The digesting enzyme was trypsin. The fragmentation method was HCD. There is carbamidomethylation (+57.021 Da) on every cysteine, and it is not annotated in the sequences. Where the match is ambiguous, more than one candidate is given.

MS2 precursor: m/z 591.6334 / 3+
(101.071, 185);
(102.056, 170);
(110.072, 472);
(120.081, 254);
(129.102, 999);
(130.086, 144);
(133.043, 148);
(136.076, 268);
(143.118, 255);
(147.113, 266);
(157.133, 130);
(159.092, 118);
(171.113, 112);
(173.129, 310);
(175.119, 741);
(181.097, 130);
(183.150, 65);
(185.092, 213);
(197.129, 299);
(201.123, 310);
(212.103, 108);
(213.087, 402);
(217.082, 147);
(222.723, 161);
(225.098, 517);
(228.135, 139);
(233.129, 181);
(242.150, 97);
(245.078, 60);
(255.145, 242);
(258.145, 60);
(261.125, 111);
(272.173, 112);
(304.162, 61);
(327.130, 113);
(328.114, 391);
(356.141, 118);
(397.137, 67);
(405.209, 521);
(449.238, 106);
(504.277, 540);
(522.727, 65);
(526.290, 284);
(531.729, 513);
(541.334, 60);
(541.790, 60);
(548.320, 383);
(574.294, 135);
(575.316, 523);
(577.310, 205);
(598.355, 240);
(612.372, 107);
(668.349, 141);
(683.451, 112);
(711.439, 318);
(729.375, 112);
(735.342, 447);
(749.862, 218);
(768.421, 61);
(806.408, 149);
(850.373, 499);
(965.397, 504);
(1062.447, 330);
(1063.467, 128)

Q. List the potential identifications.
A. LKEVAGLPDDCAVTER
Match confidence: 99%

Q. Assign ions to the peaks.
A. 102.056 -> immonium E; 133.043 -> immonium C(cam); 175.119 -> y1+; 228.135 -> int(VAG); 242.150 -> int(AGL); 304.162 -> y2+; 328.114 -> int(PDD); 405.209 -> y3+; 504.277 -> y4+; 522.727 -> y9-H2O++; 531.729 -> y9++; 541.334 -> b5+; 575.316 -> y5+; 598.355 -> b6+; 711.439 -> b7+; 735.342 -> y6+; 850.373 -> y7+; 965.397 -> y8+; 1062.447 -> y9+

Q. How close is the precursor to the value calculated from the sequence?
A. +0.5 ppm, based on a calculated m/z of 591.6331.

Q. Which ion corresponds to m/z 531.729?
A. m/z 531.729: y9++, the last 9 residues (PDDCAVTER), charge 2+.

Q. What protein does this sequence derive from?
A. Mevalonate kinase (MVK, Q03426), residues 91 to 106.

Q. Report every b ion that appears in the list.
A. b5, b6 and b7.